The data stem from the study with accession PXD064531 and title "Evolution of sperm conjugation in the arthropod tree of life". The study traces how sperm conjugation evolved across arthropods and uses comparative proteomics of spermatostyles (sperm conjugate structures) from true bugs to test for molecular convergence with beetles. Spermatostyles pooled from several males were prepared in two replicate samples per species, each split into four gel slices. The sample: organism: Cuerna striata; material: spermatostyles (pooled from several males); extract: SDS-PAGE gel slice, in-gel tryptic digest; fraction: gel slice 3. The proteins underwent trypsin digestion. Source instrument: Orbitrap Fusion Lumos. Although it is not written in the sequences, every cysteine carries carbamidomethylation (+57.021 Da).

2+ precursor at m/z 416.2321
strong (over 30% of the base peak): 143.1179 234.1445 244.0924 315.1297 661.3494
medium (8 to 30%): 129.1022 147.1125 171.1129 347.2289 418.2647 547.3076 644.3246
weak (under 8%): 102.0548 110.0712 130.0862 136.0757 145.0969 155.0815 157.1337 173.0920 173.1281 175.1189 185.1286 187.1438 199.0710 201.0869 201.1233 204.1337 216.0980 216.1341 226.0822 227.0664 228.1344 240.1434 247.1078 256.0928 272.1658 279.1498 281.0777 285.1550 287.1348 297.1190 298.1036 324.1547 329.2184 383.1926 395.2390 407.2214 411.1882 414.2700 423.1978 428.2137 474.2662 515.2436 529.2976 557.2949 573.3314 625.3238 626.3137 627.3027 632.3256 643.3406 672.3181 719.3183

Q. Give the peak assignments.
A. y1 +K at 147.1125; y2 +S at 234.1445; y3 +I at 347.2289; y4 +A at 418.2647; y5 +E at 547.3076; y6 +N at 661.3494; b2 +GL at 171.1129; b3 +N at 285.1550; y1-H2O at 129.1022; y1-NH3 at 130.0862; y2-H2O at 216.1341; y3-H2O at 329.2184; y4-NH3++ at 201.1233; y5-H2O at 529.2976; y6-H2O at 643.3406; y6-NH3 at 644.3246; a2 at 143.1179; precursor-H2O++ at 407.2214; AI-CO internal at 157.1337; EA-CO internal at 173.0920; AI internal at 185.1286; EA internal at 201.0869; NE-CO internal at 216.0980; NE-H2O internal at 226.0822; LN internal at 228.1344; NE internal at 244.0924; NEA-H2O internal at 297.1190; NEA internal at 315.1297; LNEA internal at 428.2137; immonium E at 102.0548

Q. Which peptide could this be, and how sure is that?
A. GLNEAISK
Conf.: 0.99

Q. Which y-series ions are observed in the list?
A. y1, y2, y3, y4, y5 and y6.

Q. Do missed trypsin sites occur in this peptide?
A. No missed sites.

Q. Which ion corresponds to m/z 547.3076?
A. Ion: y5. m/z: 547.3076. Corresponds to the last 5 residues (EAISK), charge 1+.

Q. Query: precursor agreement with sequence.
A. The computed m/z is 416.2322; the error is therefore -0.2 ppm.